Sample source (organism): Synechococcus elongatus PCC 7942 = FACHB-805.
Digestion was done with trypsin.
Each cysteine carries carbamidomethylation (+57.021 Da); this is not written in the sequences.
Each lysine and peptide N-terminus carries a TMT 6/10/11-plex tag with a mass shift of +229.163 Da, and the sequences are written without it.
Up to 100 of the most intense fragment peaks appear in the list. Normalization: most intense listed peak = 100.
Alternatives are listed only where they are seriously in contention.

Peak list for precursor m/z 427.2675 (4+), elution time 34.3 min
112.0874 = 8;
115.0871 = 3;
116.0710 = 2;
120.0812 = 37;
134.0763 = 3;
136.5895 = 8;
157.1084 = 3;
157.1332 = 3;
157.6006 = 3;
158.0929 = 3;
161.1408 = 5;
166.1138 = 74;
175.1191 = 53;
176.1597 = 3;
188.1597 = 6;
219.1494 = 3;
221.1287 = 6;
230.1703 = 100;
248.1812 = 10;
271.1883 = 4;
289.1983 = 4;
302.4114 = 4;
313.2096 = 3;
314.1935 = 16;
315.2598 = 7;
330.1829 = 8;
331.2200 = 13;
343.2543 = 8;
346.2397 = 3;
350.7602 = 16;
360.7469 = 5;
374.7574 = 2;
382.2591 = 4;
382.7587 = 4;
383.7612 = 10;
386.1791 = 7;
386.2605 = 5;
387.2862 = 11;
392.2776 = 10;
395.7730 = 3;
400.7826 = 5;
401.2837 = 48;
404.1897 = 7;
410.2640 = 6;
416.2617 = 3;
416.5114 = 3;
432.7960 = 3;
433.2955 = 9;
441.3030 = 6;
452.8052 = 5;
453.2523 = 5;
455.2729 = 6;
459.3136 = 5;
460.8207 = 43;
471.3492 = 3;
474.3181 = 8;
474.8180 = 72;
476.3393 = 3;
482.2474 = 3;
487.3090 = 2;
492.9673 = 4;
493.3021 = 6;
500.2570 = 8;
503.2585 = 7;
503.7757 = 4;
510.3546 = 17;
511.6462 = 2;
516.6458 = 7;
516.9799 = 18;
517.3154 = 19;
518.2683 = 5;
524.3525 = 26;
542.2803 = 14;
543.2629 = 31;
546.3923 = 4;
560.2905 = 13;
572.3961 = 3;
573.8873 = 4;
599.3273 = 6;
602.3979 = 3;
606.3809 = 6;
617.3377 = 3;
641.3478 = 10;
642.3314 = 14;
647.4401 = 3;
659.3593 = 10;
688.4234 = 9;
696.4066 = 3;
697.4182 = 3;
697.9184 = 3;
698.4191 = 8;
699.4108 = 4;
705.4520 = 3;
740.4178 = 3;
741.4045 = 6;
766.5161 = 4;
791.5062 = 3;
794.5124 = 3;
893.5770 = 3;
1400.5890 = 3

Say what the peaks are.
[(112.0874, "Imm-R-NH3"), (120.0812, "Imm-F"), (157.1084, "y1-H2O"), (157.6006, "y2-NH3++"), (158.0929, "y1-NH3"), (166.1138, "y2++"), (175.1191, "y1"), (230.1703, "intact tag"), (313.2096, "y2-H2O"), (314.1935, "y2-NH3"), (315.2598, "a1"), (330.1829, "y6++"), (331.2200, "y2"), (343.2543, "b1"), (350.7602, "b2++"), (386.1791, "internal GGDR"), (392.2776, "b3-H2O++"), (401.2837, "b3++"), (441.3030, "internal KT-H2O"), (453.2523, "y8++"), (455.2729, "y10+++"), (459.3136, "internal KT"), (474.8180, "b4++"), (503.7757, "y9++"), (524.3525, "b5++"), (542.2803, "y5-H2O"), (543.2629, "y5-NH3"), (560.2905, "y5"), (573.8873, "b6++"), (602.3979, "b7++"), (606.3809, "internal KTF"), (641.3478, "y6-H2O"), (642.3314, "y6-NH3"), (659.3593, "y6"), (688.4234, "b9++"), (705.4520, "internal KTFV"), (740.4178, "y7-H2O"), (741.4045, "y7-NH3")]

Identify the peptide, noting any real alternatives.
IKTFVVGGDRR (prob. 99%)

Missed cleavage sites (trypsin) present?
Cleavage did not occur after K2 and R10; the total is 2.